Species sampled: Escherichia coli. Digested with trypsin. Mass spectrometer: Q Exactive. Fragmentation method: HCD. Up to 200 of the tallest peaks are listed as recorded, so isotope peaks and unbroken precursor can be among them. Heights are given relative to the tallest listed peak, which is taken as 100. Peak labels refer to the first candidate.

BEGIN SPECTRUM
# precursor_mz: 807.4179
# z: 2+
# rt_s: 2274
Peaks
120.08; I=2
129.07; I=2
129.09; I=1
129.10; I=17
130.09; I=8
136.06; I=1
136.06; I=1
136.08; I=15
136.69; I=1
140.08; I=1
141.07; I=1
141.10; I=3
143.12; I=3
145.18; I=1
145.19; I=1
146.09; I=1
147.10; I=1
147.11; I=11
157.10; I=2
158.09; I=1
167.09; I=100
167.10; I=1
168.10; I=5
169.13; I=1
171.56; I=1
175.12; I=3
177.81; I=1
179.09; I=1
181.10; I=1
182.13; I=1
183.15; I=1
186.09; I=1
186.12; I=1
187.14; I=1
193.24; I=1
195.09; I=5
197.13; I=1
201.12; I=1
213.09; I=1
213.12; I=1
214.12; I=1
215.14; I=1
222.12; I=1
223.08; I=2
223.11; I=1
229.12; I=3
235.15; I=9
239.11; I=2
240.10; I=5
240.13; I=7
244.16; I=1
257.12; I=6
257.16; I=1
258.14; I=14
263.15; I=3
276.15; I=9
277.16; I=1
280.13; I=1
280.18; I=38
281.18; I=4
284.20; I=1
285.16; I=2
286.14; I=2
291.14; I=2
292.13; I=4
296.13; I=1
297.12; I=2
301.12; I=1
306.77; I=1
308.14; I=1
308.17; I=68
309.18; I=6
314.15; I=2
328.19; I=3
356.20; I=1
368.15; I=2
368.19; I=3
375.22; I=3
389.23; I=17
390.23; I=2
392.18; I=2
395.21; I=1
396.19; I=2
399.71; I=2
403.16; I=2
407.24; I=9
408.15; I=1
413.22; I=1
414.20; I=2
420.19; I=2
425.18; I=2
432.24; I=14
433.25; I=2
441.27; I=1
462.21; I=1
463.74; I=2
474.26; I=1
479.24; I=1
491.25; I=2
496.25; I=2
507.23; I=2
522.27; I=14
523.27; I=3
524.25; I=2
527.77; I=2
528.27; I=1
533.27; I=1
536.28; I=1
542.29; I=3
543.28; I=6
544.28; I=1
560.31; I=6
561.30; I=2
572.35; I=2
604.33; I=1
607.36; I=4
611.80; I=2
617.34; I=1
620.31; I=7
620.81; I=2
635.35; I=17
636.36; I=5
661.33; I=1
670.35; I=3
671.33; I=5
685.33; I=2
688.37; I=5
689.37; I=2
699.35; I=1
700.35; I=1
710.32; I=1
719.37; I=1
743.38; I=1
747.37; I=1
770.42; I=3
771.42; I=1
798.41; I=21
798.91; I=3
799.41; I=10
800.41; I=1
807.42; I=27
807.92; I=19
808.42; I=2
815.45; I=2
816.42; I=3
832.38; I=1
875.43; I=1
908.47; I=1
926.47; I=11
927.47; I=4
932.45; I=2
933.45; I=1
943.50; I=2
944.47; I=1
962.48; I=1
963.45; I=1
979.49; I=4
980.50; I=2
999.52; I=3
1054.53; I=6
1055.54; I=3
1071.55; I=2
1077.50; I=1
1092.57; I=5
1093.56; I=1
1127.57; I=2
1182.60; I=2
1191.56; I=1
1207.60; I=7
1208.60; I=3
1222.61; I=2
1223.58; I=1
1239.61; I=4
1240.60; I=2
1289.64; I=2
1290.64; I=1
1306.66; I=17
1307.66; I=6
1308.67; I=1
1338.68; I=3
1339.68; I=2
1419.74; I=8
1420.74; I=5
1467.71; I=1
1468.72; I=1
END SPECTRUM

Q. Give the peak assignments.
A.
- 147.11: y1 +K
- 276.15: y2 +E
- 375.22: y3 +V
- 432.24: y4 +G
- 560.31: y5 +Q
- 688.37: y6 +Q
- 816.42: y7 +Q
- 979.49: y8 +Y
- 1092.57: y9 +L
- 1207.60: y10 +D
- 1306.66: y11 +V
- 1419.74: y12 +L
- 308.17: b2 +H[Carbamidomethyl]L
- 407.24: b3 +V
- 522.27: b4 +D
- 635.35: b5 +L
- 798.41: b6 +Y
- 399.71: b6 2+
- 926.47: b7 +Q
- 463.74: b7 2+
- 1054.53: b8 +Q
- 527.77: b8 2+
- 1182.60: b9 +Q
- 1239.61: b10 +G
- 620.31: b10 2+
- 1338.68: b11 +V
- 1467.71: b12 +E
- 129.10: y1-H2O
- 130.09: y1-NH3
- 258.14: y2-H2O
- 542.29: y5-H2O
- 543.28: y5-NH3
- 670.35: y6-H2O
- 671.33: y6-NH3
- 1289.64: y11-NH3
- 389.23: b3-H2O
- 617.34: b5-H2O
- 908.47: b7-H2O
- 1222.61: b10-NH3
- 611.80: b10-NH3 2+
- 661.33: b11-NH3 2+
- 167.09: a1
- 280.18: a2
- 607.36: a5
- 770.42: a6
- 807.42: p 2+
- 157.10: int(GV)
- 158.09: int(QG-CO)
- 186.09: int(QG)
- 201.12: int(DL-CO)
- 229.12: int(DL)
- 257.12: int(QQ)
- 285.16: int(QGV)
- 286.14: int(GVE)
- 292.13: int(YQ)
- 314.15: int(QQG)
- 328.19: int(LVD)
- 392.18: int(DLY)
- 414.20: int(QGVE)
- 420.19: int(YQQ)
- 441.27: int(LVDL)
- 491.25: int(VDLY)
- 533.27: int(LYQQ)
- 136.08: imm. Y
- 168.10: a1 isotope
- 277.16: y2 isotope
- 281.18: a2 isotope
- 309.18: b2 isotope
- 390.23: b3-H2O isotope
- 433.25: y4 isotope
- 523.27: b4 isotope
- 544.28: y5-NH3 isotope
- 561.30: y5 isotope
- 620.81: b10 2+ isotope
- 636.36: b5 isotope
- 689.37: y6 isotope
- 807.92: p 2+ isotope
- 808.42: p 2+ 2nd isotope
- 927.47: b7 isotope
- 980.50: y8 isotope
- 1055.54: b8 isotope
- 1208.60: y10 isotope
- 1240.60: b10 isotope
- 1290.64: y11-NH3 isotope
- 1307.66: y11 isotope
- 1308.67: y11 2nd isotope
- 1339.68: b11 isotope
- 1420.74: y12 isotope
- 1468.72: b12 isotope

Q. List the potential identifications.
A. H[Carbamidomethyl]LVDLYQQQGVEK
Match confidence: 85%
Could also be: [Carbamidomethyl]-HLVDLYQQQGVEK (prob. 5%)

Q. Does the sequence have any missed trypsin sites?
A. No, none.

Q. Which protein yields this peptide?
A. Transaldolase A (talA, P0A869), residues 113 to 125.

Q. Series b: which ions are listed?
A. b2, b3, b4, b5, b6, b7, b8, b9, b10, b11 and b12.

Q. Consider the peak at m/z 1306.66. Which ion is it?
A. The annotation at m/z 1306.66 is y11, which stands for the last 11 residues (VDLYQQQGVEK), charge 1+.